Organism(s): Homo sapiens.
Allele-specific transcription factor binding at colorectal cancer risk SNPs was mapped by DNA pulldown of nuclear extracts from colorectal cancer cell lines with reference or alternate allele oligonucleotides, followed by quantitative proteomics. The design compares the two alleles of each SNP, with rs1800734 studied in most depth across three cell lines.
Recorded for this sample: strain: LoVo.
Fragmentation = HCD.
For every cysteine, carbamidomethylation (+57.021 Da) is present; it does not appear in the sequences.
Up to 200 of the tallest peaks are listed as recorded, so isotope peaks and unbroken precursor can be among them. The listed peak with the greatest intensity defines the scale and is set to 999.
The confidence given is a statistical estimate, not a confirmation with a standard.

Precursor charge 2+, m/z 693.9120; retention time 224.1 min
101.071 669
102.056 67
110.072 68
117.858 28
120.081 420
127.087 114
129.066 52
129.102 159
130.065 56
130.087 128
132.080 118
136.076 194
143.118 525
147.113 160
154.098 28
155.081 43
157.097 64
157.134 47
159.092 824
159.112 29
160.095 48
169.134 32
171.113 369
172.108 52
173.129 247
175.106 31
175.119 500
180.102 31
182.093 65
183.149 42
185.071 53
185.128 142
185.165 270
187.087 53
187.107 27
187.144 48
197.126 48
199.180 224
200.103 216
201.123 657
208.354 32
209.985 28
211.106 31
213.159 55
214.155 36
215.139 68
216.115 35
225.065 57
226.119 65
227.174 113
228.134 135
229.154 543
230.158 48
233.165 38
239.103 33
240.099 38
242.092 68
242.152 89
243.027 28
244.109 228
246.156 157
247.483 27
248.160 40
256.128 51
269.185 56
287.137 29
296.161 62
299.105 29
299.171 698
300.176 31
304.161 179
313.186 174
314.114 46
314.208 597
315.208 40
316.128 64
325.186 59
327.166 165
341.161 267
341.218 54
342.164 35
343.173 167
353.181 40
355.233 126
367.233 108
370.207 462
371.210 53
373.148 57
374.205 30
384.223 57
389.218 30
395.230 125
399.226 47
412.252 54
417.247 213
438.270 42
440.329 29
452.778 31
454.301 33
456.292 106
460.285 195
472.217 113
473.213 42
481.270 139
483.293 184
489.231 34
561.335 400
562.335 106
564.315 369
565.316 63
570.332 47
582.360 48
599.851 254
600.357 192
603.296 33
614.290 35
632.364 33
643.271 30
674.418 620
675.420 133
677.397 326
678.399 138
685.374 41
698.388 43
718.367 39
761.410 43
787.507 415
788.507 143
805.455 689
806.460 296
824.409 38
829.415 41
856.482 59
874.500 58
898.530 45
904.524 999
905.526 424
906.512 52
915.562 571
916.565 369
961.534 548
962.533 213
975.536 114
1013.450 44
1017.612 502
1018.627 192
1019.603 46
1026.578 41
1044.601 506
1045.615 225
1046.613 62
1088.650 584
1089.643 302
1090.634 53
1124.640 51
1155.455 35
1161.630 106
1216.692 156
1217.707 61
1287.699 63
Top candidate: AVQALVQLFLER
Confidence in the match: 99%
Alternative assignments: nothing close
Modified residues: none
Formula: C64H107N17O17
Calculated monoisotopic mass: 1385.8031 Da
Explained intensity: 39%
Species: Homo sapiens
Precursor neutral mass: 1385.809 Da
Peak identities:
- y7, 904.524
- b3, 299.171
- y6, 805.455
- Imm-Q, 101.071
- y9, 1088.650
- a2, 143.118
- y8, 1017.612
- y1, 175.119
- b4, 370.207
- y7 isotope, 905.526
- Imm-F, 120.081
- b2, 171.113
- y4, 564.315
- y5, 677.397
- y6 isotope, 806.460
- y10-H2O 2+, 599.851
- y3, 417.247
- y10-H2O 2+ isotope, 600.357
- b5, 483.293
- y2, 304.161
- internal QAL, 313.186
- y10, 1216.692
- y5 isotope, 678.399
- Imm-E, 102.056
- y4 isotope, 565.316
- internal LVQ, 341.218
- internal VQAL, 412.252
- b4 isotope, 371.210
- b6, 582.360
- b4-NH3, 353.181
- internal LVQL, 454.301
- b3 isotope, 300.176
- internal QLF, 389.218
- y2-NH3, 287.137